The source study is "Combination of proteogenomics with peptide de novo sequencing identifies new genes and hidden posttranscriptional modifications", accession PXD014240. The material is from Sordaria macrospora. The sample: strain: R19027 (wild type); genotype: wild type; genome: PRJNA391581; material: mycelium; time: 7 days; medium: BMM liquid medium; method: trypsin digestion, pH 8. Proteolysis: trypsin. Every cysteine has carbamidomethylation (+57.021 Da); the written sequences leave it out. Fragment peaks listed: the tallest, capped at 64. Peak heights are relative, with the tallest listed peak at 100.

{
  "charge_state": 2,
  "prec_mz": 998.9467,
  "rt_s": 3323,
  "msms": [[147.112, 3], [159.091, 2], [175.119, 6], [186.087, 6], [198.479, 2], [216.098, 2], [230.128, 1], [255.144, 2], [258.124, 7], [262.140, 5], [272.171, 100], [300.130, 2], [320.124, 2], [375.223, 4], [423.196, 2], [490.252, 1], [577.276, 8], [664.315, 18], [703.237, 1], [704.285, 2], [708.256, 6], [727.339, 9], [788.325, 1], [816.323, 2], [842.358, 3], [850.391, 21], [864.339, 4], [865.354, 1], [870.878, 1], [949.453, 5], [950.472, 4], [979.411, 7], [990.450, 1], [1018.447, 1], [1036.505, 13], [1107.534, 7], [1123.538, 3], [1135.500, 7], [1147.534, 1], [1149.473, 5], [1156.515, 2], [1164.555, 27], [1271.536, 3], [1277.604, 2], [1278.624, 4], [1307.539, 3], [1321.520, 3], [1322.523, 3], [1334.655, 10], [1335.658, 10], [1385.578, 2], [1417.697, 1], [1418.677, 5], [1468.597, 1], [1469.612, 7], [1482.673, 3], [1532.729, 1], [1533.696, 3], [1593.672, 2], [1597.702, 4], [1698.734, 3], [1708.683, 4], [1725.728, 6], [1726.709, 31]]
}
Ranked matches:
1) ANNTDM(+15.99)GLGASVWSSDLDK - confident, 99%
Mods: oxidation on M6 | Monoisotopic mass: 1995.8844 Da | Explained intensity: 36% | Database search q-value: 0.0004 | From protein: aldehyde dehydrogenase (NAD(+)) (SMACR_07270, A0A8S8ZUA3) | Species: Sordaria macrospora | Precursor neutral mass: 1995.879 Da | Order not shown by the fragments: A1-N2, T4-M6, G7-L8
Peak labels: 147.112 y1+, 159.091 W immonium, 186.087 b2+, 216.098 int GAS, 262.140 y2+, 300.130 b3+, 375.223 y3+, 490.252 y4+, 577.276 y5+, 664.315 y6+, 703.237 b7-NH3+, 816.323 b8-NH3+, 850.391 y7+, 949.453 y8+, 990.450 parent-NH3++, 1036.505 y9+, 1107.534 y10+, 1147.534 y11-NH3+, 1164.555 y11+, 1334.655 y13+, 1335.658 y13+ 13C, 1417.697 y14-CH4SO+, 1532.729 y15-CH4SO+